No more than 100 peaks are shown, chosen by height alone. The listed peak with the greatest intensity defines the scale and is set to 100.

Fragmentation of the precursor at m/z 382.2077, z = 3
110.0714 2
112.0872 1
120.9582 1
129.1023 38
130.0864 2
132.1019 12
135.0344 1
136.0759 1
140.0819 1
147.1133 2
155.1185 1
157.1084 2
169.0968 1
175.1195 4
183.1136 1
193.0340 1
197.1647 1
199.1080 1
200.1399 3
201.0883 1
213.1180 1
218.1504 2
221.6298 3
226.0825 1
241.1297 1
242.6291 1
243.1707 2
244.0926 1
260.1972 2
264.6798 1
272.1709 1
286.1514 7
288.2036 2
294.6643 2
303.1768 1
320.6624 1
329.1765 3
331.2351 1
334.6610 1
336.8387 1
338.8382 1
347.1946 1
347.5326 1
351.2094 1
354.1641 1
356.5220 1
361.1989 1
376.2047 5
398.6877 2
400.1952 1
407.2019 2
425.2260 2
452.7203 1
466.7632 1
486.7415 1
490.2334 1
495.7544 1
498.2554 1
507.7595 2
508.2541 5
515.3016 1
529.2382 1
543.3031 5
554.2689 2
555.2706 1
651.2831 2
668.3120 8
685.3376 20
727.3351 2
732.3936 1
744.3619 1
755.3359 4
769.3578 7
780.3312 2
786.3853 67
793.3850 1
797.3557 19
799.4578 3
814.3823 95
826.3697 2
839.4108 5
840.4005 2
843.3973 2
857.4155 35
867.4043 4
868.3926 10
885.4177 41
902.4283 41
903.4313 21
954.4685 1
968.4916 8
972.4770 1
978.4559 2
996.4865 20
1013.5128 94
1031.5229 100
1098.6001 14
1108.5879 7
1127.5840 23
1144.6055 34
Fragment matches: 132.1019 y1 +L, 260.1972 y2 +K, 331.2351 y3 +A, 286.1514 b2 +RE, 221.6298 b3++ +R, 685.3376 b5 +EN, 814.3823 b6 +E, 885.4177 b7 +A, 1013.5128 b8 +K, 243.1707 y2-NH3, 425.2260 b3-NH3, 213.1180 b3-NH3++, 554.2689 b4-NH3, 668.3120 b5-NH3, 334.6610 b5-NH3++, 797.3557 b6-NH3, 398.6877 b6-H2O++, 867.4043 b7-H2O, 868.3926 b7-NH3, 996.4865 b8-NH3, 498.2554 b8-H2O++, 786.3853 a6, 376.2047 parent-H2O+++, 1144.6055 parent, 200.1399 internal-AK, 201.0883 internal-EA, 226.0825 internal-EN-H2O, 244.0926 internal-EN, 400.1952 internal-REN, 529.2382 internal-EREN, 112.0872 R-NH3 immonium, 555.2706 b4-NH3 13C
Candidate: RERENEAKL (0.99)
Mods: none | Chemical formula: C46H81N17O17 | Calculated monoisotopic mass: 1143.5996 Da | Error: +1.4 ppm | Matched intensity: 54% | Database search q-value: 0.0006 | Protein match: Bridging integrator 3 (BIN3, Q9NQY0) | Observed mass: 1143.601 Da

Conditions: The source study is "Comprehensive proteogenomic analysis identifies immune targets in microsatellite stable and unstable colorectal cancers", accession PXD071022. The material is from Homo sapiens. Sample conditions: material: primary tumor tissue (colon); clinical group: colorectal adenocarcinoma; extract: HLA class I peptides (W6/32 immunoprecipitation). Take into account that no protease digestion was applied to these peptides. Instrument = Orbitrap Ascend.